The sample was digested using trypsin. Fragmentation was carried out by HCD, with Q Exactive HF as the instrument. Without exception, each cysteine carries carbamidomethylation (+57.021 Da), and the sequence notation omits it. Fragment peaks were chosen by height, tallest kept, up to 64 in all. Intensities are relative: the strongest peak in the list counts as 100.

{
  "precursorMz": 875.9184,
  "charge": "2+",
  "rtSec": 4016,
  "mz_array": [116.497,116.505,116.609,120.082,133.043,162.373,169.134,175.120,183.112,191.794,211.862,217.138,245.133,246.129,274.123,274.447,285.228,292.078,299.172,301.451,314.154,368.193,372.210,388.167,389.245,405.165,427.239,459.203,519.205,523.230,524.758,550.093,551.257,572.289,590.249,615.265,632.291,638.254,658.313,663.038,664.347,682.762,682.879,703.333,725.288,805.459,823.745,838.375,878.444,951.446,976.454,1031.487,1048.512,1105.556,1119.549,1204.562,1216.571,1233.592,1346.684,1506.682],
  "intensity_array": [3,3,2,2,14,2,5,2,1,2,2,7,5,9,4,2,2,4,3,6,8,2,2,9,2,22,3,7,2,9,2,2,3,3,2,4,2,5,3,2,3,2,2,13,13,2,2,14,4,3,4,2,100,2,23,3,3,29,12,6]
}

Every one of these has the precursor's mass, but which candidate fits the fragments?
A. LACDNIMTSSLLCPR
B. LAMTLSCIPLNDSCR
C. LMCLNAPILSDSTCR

Chosen: C (LMCLNAPILSDSTCR).

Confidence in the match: 0.99
Annotated peaks:
mz,ion
1048.512,y9
1233.592,y11
1119.549,y10
405.165,b3
133.043,Imm-C(cam)
838.375,y7
725.288,y6
703.333,b6
1346.684,y12
388.167,internal CLN
246.129,internal CL-CO
523.230,y4
217.138,a2
459.203,internal CLNA
245.133,b2
638.254,y5
292.078,internal MC
274.123,internal CL
615.265,b5-NH3
299.172,internal LNA
951.446,y8
1216.571,y11-NH3
1031.487,y9-NH3
632.291,b5
524.758,y9++
175.120,y1
519.205,internal MCLN